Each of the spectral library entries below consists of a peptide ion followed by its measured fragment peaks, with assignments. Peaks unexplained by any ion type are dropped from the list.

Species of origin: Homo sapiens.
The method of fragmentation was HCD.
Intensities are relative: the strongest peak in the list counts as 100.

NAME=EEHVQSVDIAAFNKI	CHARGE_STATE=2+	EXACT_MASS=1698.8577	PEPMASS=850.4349
120.08  56 (immonium F);
201.12  7 (internal DI-CO);
209.14  14 (internal HV-CO);
228.13  8 (internal VQ);
229.12  11 (internal DI);
237.13  14 (internal HV);
243.14  33 (internal NK);
243.17  7 (y2-NH3);
260.20  40 (y2);
262.12  10 (internal FN);
267.11  7 (internal EH);
357.21  10 (y3-NH3);
374.24  22 (y3);
378.14  45 (b3-H2O);
390.21  8 (internal FNK);
396.15  100 (b3);
462.71  7 (b8^2);
467.22  11 (a4);
477.21  15 (b4-H2O);
495.22  36 (b4);
504.28  9 (y4-NH3);
519.25  7 (b9^2);
521.31  12 (y4);
554.76  10 (b10^2);
592.35  13 (y5);
605.26  13 (b5-H2O);
623.28  24 (b5);
663.38  9 (y6);
692.30  7 (b6-H2O);
710.31  12 (b6);
791.36  14 (b7-H2O);
809.38  11 (b7);
841.92  7 (prec-NH3^2);
906.39  17 (b8-H2O);
924.40  35 (b8);
1019.47  9 (b9-H2O);
1037.49  18 (b9);
1077.59  10 (y10);
1090.52  8 (b10-H2O);
1108.52  21 (b10);
1179.56  21 (b11);
1188.63  15 (y11-NH3);
1205.65  13 (y11);
1304.72  8 (y12)
Reliability: 0.99

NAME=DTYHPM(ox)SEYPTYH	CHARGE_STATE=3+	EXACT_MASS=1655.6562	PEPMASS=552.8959
110.07  70 (immonium H);
136.08  100 (immonium Y);
156.08  97 (y1);
171.11  4 (internal PT-CO);
181.10  20 (internal PT-H2O);
189.09  41 (a2);
199.07  10 (b2-H2O);
199.11  10 (internal PT);
217.08  19 (b2);
235.12  7 (internal HP);
245.10  15 (internal PM(ox));
259.13  7 (y4^2);
301.13  63 (y2-H2O);
314.12  5 (internal PM(ox)S-H2O);
319.14  40 (y2);
332.13  6 (internal PM(ox)S);
344.16  19 (internal YPT-H2O);
362.17  8 (internal YPT);
402.18  8 (y3-H2O);
420.19  14 (y3);
461.17  10 (internal PM(ox)SE);
596.24  4 (b5-H2O);
680.31  15 (y5);
697.30  5 (b6-CH4SO);
733.30  3 (a6);
743.28  6 (b6-H2O);
761.30  9 (b6);
830.32  7 (b7-H2O);
848.32  3 (b7);
896.38  6 (y7);
913.37  5 (b8-CH4SO);
959.36  9 (b8-H2O);
977.37  8 (b8);
1076.48  8 (y9-CH4SO);
1140.47  6 (y9)
Reliability: 0.99

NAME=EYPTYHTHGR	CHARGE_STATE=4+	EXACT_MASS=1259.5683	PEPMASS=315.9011
110.07  39 (immonium H);
136.08  100 (immonium Y);
158.09  2 (y1-NH3);
171.11  10 (internal PT-CO);
175.12  12 (y1);
181.10  3 (internal PT-H2O);
185.10  8 (y3^2);
195.09  7 (internal HG);
199.11  3 (internal PT);
215.12  3 (y2-NH3);
221.11  5 (internal HT-H2O);
232.14  25 (y2);
235.63  4 (y4^2);
239.12  12 (internal HT);
265.12  6 (a2);
273.14  6 (internal YH-CO);
275.10  2 (b2-H2O);
295.15  43 (y5-H2O^2);
301.13  24 (internal YH);
304.16  16 (y5^2);
323.50  2 (y8^3);
352.18  3 (y3-NH3);
369.20  38 (y3);
376.69  7 (y6-H2O^2);
384.17  7 (internal TYH-H2O);
385.69  4 (y6^2);
402.18  7 (internal TYH);
427.21  6 (y7-H2O^2);
436.21  6 (y7^2);
452.24  10 (y4-H2O);
470.25  53 (y4);
589.30  11 (y5-H2O);
607.31  21 (y5)
Reliability: 0.99

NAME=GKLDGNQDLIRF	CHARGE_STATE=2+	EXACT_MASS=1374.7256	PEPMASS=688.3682
101.07  9 (immonium Q);
120.08  30 (immonium F);
169.10  19 (b2-NH3);
186.12  100 (b2);
201.12  12 (internal LD-CO);
229.12  12 (internal LD);
244.09  3 (internal QD);
271.21  4 (a3);
281.20  34 (b3-H2O);
299.21  32 (b3);
305.16  3 (y2-NH3);
322.19  20 (y2);
414.23  17 (b4);
435.27  12 (y3);
548.35  28 (y4);
659.86  4 (y11^2);
660.36  4 (y11^2 M+1);
663.38  16 (y5);
679.86  3 (prec-NH3^2);
791.44  16 (y6);
828.38  3 (b8);
962.50  77 (y8);
1059.52  3 (y9-H2O);
1060.51  10 (y9-NH3);
1077.53  90 (y9);
1173.58  3 (y10-NH3);
1190.61  63 (y10)
Reliability: 0.99